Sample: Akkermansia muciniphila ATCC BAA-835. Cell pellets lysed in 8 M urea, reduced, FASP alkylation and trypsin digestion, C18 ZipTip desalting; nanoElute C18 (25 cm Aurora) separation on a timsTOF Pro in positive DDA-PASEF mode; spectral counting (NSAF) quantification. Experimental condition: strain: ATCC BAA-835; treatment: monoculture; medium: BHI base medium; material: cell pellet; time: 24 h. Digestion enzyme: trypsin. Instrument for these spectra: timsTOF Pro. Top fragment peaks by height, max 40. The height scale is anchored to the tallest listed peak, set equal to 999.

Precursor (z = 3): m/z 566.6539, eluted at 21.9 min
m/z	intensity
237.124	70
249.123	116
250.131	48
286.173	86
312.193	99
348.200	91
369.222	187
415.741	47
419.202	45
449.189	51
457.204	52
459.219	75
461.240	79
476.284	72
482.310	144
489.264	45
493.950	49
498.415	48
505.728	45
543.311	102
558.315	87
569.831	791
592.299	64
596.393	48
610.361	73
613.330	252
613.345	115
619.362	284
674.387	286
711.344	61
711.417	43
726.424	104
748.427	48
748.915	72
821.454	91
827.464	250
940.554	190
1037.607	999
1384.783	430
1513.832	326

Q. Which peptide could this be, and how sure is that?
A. ALEFVTPLTLHTISR 0.99

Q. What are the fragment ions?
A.
  286.173 a3
  312.193 internal TPL
  461.240 b4
  476.284 y4
  569.831 y10²⁺
  610.361 y11-H2O²⁺
  613.345 y5
  619.362 y11²⁺
  726.424 y6
  748.427 y13-H2O²⁺
  748.915 y13-NH3²⁺
  827.464 y7
  940.554 y8
  1037.607 y9
  1384.783 y12
  1513.832 y13

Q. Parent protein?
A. Phosphopantothenoylcysteine decarboxylase (Amuc_0463, B2UNI9), residues 39 to 53.

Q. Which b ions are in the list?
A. b4.